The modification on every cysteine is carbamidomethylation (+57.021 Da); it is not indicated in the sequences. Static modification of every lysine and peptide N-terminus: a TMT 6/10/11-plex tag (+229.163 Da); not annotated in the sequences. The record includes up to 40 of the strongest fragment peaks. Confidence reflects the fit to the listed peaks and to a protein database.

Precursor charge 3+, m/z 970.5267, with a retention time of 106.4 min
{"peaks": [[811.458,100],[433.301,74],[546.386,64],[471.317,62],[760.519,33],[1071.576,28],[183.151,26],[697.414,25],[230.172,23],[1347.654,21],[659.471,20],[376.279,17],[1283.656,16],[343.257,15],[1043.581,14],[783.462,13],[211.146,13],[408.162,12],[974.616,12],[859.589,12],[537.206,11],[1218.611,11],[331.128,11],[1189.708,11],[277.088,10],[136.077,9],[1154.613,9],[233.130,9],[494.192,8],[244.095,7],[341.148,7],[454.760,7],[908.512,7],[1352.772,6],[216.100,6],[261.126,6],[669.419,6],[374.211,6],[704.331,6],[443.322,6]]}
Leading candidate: LQPENPYM(+15.99)EPIYSQDVTILGK (99%)
Theoretical neutral mass: 2908.5298 Da | Bond coverage: 17 of 20
Peak assignments:
y1 +K	376.28
y2 +G	433.30
y3 +L	546.39
y4 +I	659.47
y5 +T	760.52
y6 +V	859.59
y7 +D	974.62
y9 +SQ	1189.71
y10 +Y	1352.77
b1 +L	343.26
b2 +Q	471.32
b4 +PE	697.41
b5 +N	811.46
b6 +P	908.51
b7 +Y	1071.58
b8 +M(+15.99)	1218.61
b9 +E	1347.65
b8-CH4SO	1154.61
b9-CH4SO	1283.66
a2	443.32
a4	669.42
a5	783.46
a7	1043.58
internal PI-CO	183.15
internal PI	211.15
internal SQ	216.10
internal PY-CO	233.13
internal EN	244.10
internal PY	261.13
internal M(+15.99)E	277.09
internal SQD	331.13
internal PEN	341.15
internal PIY	374.21
internal PYM(+15.99)	408.16
internal YSQD	494.19
internal PYM(+15.99)E	537.21
internal PIYSQD	704.33
Imm-Y	136.08
intact tag	230.17

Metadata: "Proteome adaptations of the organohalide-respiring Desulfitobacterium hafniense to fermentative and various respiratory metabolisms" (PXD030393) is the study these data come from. The specimen is from Desulfitobacterium hafniense DCB-2. Experimental condition: strain: DCB-2; material: cells; extract: OFF-Gel peptide fraction; fraction: 01. The protease here was trypsin. Mass spectrometer: Orbitrap Fusion Lumos. Fragmentation method: HCD.